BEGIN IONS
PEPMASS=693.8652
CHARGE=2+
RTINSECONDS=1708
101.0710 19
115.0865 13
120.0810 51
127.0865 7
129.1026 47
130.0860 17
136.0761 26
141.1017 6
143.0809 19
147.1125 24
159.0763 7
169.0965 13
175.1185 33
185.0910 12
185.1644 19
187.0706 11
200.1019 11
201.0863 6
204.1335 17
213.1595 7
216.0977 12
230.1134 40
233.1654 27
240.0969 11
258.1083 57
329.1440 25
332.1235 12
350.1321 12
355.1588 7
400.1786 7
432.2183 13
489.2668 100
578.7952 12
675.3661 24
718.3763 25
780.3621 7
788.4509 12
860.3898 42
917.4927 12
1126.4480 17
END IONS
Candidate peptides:
* AADAAAQLSVPSTGK - confident, 99%
Modified residues: none | Molecular formula: C58H99N17O22 | Calculated monoisotopic mass: 1385.7151 Da | Precursor error: +0.6 ppm | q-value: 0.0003 | Organism: Phaeodactylum tricornutum | Observed mass: 1385.716 Da | Order taken from the database: A6-Q7, S9-V10, P11-T13
Fragment matches:
147.1125	y1+
204.1335	y2+
489.2668	y5+
675.3661	y7+
788.4509	y8+
143.0809	b2+
258.1083	b3+
329.1440	b4+
400.1786	b5+
129.1026	y1-H2O+
130.0860	y1-NH3+
240.0969	b3-H2O+
115.0865	a2+
230.1134	a3+
159.0763	internal TG
185.0910	internal PS
187.0706	internal AD
200.1019	internal AQ
101.0710	Imm-Q

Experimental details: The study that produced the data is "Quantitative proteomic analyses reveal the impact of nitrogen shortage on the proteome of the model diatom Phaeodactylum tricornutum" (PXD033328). Organism(s): Phaeodactylum tricornutum. The proteins had been digested by trypsin. MS2 spectra: HCD, acquired on Q Exactive HF.